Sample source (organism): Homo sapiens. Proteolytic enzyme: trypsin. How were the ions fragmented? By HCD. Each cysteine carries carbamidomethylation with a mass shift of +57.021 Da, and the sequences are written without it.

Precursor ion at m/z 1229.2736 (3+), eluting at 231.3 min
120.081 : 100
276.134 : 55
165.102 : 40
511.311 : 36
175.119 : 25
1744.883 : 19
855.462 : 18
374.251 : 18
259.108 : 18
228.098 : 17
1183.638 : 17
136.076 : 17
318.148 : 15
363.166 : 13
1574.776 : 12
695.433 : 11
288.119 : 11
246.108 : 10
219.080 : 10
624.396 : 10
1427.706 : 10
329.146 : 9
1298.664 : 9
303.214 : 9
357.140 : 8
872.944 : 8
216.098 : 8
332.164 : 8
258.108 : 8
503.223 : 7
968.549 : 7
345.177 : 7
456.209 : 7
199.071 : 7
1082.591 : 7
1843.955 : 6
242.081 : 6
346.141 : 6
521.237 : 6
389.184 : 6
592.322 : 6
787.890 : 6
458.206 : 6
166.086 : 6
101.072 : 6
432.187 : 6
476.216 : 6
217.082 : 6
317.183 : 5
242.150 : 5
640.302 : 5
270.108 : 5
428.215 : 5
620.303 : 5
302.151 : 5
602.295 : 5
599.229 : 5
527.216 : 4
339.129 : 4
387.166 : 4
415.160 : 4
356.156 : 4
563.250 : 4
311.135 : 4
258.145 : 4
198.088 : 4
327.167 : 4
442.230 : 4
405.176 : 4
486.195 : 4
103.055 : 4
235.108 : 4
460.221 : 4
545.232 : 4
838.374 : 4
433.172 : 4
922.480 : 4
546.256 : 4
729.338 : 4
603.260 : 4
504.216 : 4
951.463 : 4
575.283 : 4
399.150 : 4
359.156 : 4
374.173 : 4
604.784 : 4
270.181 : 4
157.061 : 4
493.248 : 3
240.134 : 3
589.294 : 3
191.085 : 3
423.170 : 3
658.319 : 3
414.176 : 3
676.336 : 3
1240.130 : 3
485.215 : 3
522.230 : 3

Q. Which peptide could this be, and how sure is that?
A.
  FQSSAVM(+15.99)ALQEASEAYLVGLFEDTNLCAIHAKR (confidence 99%)

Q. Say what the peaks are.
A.
- 175.119: y1
- 303.214: y2
- 374.251: y3
- 511.311: y4
- 624.396: y5
- 695.433: y6
- 855.462: y7
- 968.549: y8
- 1082.591: y9
- 1183.638: y10
- 592.322: y10(2+)
- 1298.664: y11
- 1427.706: y12
- 1574.776: y13
- 787.890: y13(2+)
- 1744.883: y15
- 872.944: y15(2+)
- 1843.955: y16
- 922.480: y16(2+)
- 276.134: b2
- 363.166: b3
- 521.237: b5
- 620.303: b6
- 838.374: b8
- 951.463: b9
- 259.108: b2-NH3
- 346.141: b3-NH3
- 432.187: b4-H2O
- 433.172: b4-NH3
- 503.223: b5-H2O
- 602.295: b6-H2O
- 191.085: internal M(+15.99)A-CO
- 198.088: internal QS-H2O
- 199.071: internal SE-H2O
- 216.098: internal QS
- 217.082: internal SE
- 219.080: internal M(+15.99)A
- 228.098: internal SSA-H2O
- 235.108: internal AY
- 240.134: internal SAV-H2O
- 242.150: internal LQ
- 246.108: internal SSA
- 258.108: internal QE
- 258.145: internal SAV
- 270.108: internal EAS-H2O
- 270.181: internal LVG
- 288.119: internal EAS
- 311.135: internal QEA-H2O
- 318.148: internal AVM(+15.99)
- 329.146: internal QEA
- 332.164: internal M(+15.99)AL
- 345.177: internal SSAV
- 359.156: internal ASEA
- 389.184: internal AVM(+15.99)A
- 442.230: internal ALQE
- 460.221: internal M(+15.99)ALQ
- 101.072: imm Q
- 120.081: imm F
- 136.076: imm Y

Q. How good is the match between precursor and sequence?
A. A theoretical m/z of 1229.2711 puts the error at +2.0 ppm.